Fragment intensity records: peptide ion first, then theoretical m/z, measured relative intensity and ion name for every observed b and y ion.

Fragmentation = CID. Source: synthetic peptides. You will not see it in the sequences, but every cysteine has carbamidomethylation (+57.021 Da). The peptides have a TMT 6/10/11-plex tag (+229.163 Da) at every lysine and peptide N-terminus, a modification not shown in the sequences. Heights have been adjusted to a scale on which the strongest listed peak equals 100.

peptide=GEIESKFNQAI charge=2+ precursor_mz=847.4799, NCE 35
[287.192, 2.0] <b1>
[416.234, 14.0] <b2>
[445.241, 1.0] <y4>
[475.287, 1.0] <y6(2+)>
[518.803, 2.0] <y7(2+)>
[529.318, 8.0] <b3>
[551.829, 11.0] <b6(2+)>
[583.324, 1.0] <y8(2+)>
[592.309, 1.0] <y5>
[625.363, 12.0] <b7(2+)>
[658.361, 18.0] <b4>
[682.385, 40.0] <b8(2+)>
[704.388, 2.0] <y10(2+)>
[745.393, 17.0] <b5>
[746.414, 100.0] <b9(2+)>
[781.933, 67.0] <b10(2+)>
[949.567, 5.0] <y6>
[1036.599, 16.0] <y7>
[1102.651, 4.0] <b6>
[1165.641, 10.0] <y8>
[1249.719, 3.0] <b7>
[1278.725, 7.0] <y9>
[1363.762, 2.0] <b8>
[1407.768, 2.0] <y10>

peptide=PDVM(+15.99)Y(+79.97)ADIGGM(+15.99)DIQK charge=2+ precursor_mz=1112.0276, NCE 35
[376.276, 29.0] <y1>
[442.250, 79.0] <b2>
[504.334, 28.0] <y2>
[541.318, 28.0] <b3>
[617.418, 100.0] <y3>
[688.354, 10.0] <b4>
[732.445, 15.0] <y4>
[879.481, 4.0] <y5>
[931.383, 16.0] <b5>
[936.502, 17.0] <y6>
[948.920, 3.0] <y14(2+)>
[993.524, 58.0] <y7>
[1002.421, 42.0] <b6>
[1117.447, 28.0] <b7>
[1221.635, 14.0] <y9>
[1230.531, 48.0] <b8>
[1287.553, 12.0] <b9>
[1292.672, 9.0] <y10>
[1344.574, 6.0] <b10>
[1491.610, 4.0] <b11>
[1535.701, 6.0] <y11>
[1606.637, 32.0] <b12>
[1682.737, 7.0] <y12>
[1719.721, 14.0] <b13>
[1781.805, 16.0] <y13>
[1847.779, 9.0] <b14>
[1896.832, 2.0] <y14>

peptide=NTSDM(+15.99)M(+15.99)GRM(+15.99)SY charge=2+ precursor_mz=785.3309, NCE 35
[344.213, 6.0] <b1>
[416.149, 1.0] <y3>
[445.261, 4.0] <b2>
[462.175, 1.0] <y7(2+)>
[532.293, 4.0] <b3>
[577.760, 7.0] <b8(2+)>
[629.271, 4.0] <y5>
[647.320, 100.0] <b4>
[651.278, 5.0] <b9(2+)>
[694.794, 5.0] <b10(2+)>
[776.307, 17.0] <y6>
[794.355, 3.0] <b5>
[923.342, 44.0] <y7>
[941.391, 3.0] <b6>
[998.412, 2.0] <b7>
[1038.369, 2.0] <y8>
[1125.401, 2.0] <y9>
[1154.513, 1.0] <b8>
[1226.449, 3.0] <y10>

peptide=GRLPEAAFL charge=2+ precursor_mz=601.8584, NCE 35
[279.170, 14.3] <y2>
[287.192, 3.6] <b1>
[327.218, 3.6] <b4(2+)>
[391.740, 46.4] <b5(2+)>
[427.258, 30.3] <b6(2+)>
[443.293, 12.5] <b2>
[462.777, 80.4] <b7(2+)>
[536.311, 100.0] <b8(2+)>
[556.377, 7.1] <b3>
[647.340, 5.4] <y6>
[760.424, 3.6] <y7>
[782.472, 7.1] <b5>
[853.509, 8.9] <b6>
[924.546, 39.3] <b7>
[1071.615, 5.4] <b8>